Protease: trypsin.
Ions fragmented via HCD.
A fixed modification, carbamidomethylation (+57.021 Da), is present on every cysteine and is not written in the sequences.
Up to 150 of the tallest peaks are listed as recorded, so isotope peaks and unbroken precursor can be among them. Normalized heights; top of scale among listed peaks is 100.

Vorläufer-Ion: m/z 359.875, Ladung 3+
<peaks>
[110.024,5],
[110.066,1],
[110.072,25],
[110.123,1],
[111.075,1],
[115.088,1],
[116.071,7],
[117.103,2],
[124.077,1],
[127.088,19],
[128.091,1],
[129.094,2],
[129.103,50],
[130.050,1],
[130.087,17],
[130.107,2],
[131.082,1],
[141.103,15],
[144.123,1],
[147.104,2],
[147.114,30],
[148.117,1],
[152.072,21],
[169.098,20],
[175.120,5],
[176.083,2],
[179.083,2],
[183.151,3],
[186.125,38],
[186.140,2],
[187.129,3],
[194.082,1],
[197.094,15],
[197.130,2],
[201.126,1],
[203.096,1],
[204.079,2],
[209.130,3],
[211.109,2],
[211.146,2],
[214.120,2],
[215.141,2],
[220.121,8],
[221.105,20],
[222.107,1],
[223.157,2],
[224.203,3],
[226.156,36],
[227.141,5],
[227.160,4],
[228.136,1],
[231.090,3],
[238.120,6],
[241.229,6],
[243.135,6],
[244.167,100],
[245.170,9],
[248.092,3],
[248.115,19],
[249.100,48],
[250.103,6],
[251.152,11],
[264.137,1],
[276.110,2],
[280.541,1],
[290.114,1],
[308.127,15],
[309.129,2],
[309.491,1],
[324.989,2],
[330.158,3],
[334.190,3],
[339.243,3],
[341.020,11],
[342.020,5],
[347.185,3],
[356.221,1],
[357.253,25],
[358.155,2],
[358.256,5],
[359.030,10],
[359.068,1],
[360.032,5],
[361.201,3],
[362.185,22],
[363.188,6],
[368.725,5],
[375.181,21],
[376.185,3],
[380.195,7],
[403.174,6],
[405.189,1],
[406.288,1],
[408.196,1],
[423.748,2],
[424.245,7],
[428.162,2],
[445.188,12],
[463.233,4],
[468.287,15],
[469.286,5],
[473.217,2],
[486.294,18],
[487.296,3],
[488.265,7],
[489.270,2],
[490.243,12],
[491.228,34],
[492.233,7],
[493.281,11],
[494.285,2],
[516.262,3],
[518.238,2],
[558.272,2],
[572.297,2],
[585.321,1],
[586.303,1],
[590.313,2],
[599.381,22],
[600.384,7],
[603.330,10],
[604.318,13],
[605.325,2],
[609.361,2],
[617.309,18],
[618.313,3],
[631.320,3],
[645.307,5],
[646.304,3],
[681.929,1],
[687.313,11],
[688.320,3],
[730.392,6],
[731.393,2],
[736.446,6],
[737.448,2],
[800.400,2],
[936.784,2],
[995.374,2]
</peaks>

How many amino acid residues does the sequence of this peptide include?
9 residues long.

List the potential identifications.
1. NVQHLELPK	0.99

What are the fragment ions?
| m/z | ion |
|---|---|
| 110.072 | imm. H |
| 111.075 | imm. H+i |
| 129.103 | y1-18 |
| 130.087 | y1-17 |
| 130.107 | y1-18+i |
| 147.114 | y1 |
| 148.117 | y1+i |
| 186.125 | a2 |
| 187.129 | a2+i |
| 197.094 | b2-17 |
| 214.120 | b2 |
| 226.156 | y2-18 |
| 227.141 | y2-17 |
| 227.160 | y2-18+i |
| 244.167 | y2 |
| 245.170 | y2+i |
| 339.243 | y3-18 |
| 356.221 | internal-LEL |
| 357.253 | y3 |
| 358.256 | y3+i |
| 362.185 | internal-HLE-18 |
| 363.188 | internal-HLE-18+i |
| 368.725 | y6^2 |
| 380.195 | internal-HLE |
| 423.748 | y7-18^2 |
| 424.245 | y7-17^2 |
| 468.287 | y4-18 |
| 469.286 | y4-18+i |
| 486.294 | y4 |
| 487.296 | y4+i |
| 493.281 | internal-HLEL |
| 494.285 | internal-HLEL+i |
| 599.381 | y5 |
| 600.384 | y5+i |
| 736.446 | y6 |
| 737.448 | y6+i |

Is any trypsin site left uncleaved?
The peptide contains none.

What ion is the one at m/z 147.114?
m/z 147.114 represents y1, namely the last residue (K), charge 1+.